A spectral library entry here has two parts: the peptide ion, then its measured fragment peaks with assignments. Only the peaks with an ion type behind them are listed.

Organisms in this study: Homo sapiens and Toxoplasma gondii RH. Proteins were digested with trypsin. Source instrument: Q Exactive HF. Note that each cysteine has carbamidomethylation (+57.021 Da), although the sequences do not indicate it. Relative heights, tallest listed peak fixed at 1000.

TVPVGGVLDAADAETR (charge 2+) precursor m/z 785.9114
169.134 38 (int(VP-CO))
173.129 21 (a(2))
175.120 21 (y(1))
197.129 21 (int(VP))
254.150 13 (int(PVG))
276.167 20 (y(2))
311.172 31 (int(PVGG))
410.241 38 (int(PVGGV))
476.248 75 (y(4))
523.324 10 (int(PVGGVL))
591.271 26 (y(5))
662.314 49 (y(6))
685.851 124 (y(14)++)
733.348 200 (y(7))
848.372 279 (y(8))
961.461 465 (y(9))
1117.557 178 (y(11))
1174.571 1000 (y(12))
1273.639 211 (y(13))
1370.688 266 (y(14))
Certainty: 99%

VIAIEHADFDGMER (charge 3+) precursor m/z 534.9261
110.072 46 (imm. H)
120.081 21 (imm. F)
157.134 22 (int(IA-CO))
175.119 38 (y(1))
185.129 15 (int(IA))
185.165 76 (a(2))
209.103 15 (int(HA))
213.160 15 (b(2))
249.099 21 (int(EH-H2O))
267.110 26 (int(EH))
338.147 11 (int(EHA))
492.224 253 (y(4))
539.226 225 (y(9)++)
594.741 51 (y(10)-H2O++)
607.248 30 (y(5))
660.290 49 (y(11)++)
695.809 132 (y(12)++)
754.318 279 (y(6))
869.348 550 (y(7))
940.382 1000 (y(8))
1077.438 412 (y(9))
1206.486 122 (y(10))
Certainty: 99%

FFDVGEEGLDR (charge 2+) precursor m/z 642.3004
120.081 60 (imm. F)
175.119 26 (y(1))
267.150 89 (a(2))
295.145 33 (b(2))
410.172 133 (b(3))
460.251 72 (y(4))
589.294 101 (y(5))
700.333 19 (y(6)-H2O)
718.341 81 (y(6))
775.359 668 (y(7))
874.427 424 (y(8))
989.453 1000 (y(9))
1136.521 148 (y(10))
Certainty: 99%

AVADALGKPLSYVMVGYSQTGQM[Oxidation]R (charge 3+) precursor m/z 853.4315
136.076 36 (imm. Y)
143.118 13 (a(2))
171.113 18 (b(2))
175.120 12 (y(1))
258.110 11 (int(ADA))
357.176 23 (b(4))
371.194 10 (int(ADAL))
400.221 11 (a(5))
428.215 52 (b(5))
443.236 54 (y(4)-CH4SO)
450.215 12 (y(3))
461.243 24 (int(PLSY))
507.235 64 (y(4))
513.301 15 (a(6))
523.292 18 (b(6)-H2O)
541.300 71 (b(6))
544.285 91 (y(5)-CH4SO)
560.312 35 (int(PLSYV))
584.824 28 (b(12)-H2O++)
593.830 23 (b(12)++)
598.319 30 (b(7))
608.284 109 (y(5))
643.359 27 (b(13)++)
672.344 82 (y(6)-CH4SO)
691.352 21 (int(PLSYVM))
719.314 16 (y(6)-NH3)
726.423 52 (b(8))
736.341 104 (y(6))
759.372 228 (y(7)-CH4SO)
805.369 43 (y(7)-H2O)
823.371 281 (y(7))
847.432 19 (p-H2O+++)
922.439 224 (y(8)-CH4SO)
979.460 1000 (y(9)-CH4SO)
986.442 191 (y(8))
1005.581 105 (b(11)-H2O)
1023.589 192 (b(11))
1043.459 670 (y(9))
1078.526 374 (y(10)-CH4SO)
1142.527 262 (y(10))
1186.651 471 (b(12))
1273.569 218 (y(11))
1285.719 290 (b(13))
1416.761 90 (b(14))
Certainty: 99%

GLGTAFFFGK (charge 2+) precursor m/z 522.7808
120.081 254 (imm. F)
129.103 118 (y(1)-H2O)
130.087 39 (y(1)-NH3)
143.118 260 (a(2))
147.113 72 (y(1))
171.113 91 (b(2))
186.124 27 (y(2)-H2O)
187.107 22 (y(2)-NH3)
204.135 100 (y(2))
228.135 49 (b(3))
351.205 282 (y(3))
377.186 35 (int(GTAF))
409.222 31 (y(7)++)
428.718 50 (y(8)-H2O++)
498.273 264 (y(4))
514.266 65 (p-NH3++)
645.338 262 (y(5))
716.380 331 (y(6))
856.440 217 (y(8)-H2O)
874.460 1000 (y(8))
Certainty: 99%

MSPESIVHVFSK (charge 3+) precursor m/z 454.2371
104.053 127 (imm. M)
110.072 206 (imm. H)
120.081 809 (imm. F)
129.103 198 (y(1)-H2O)
147.113 137 (y(1))
191.086 161 (a(2))
234.146 136 (y(2))
381.212 351 (y(3))
480.281 366 (y(4))
514.281 185 (y(9)-H2O++)
571.810 139 (y(10)++)
617.344 872 (y(5))
716.407 397 (y(6))
916.523 1000 (y(8))
Certainty: 99%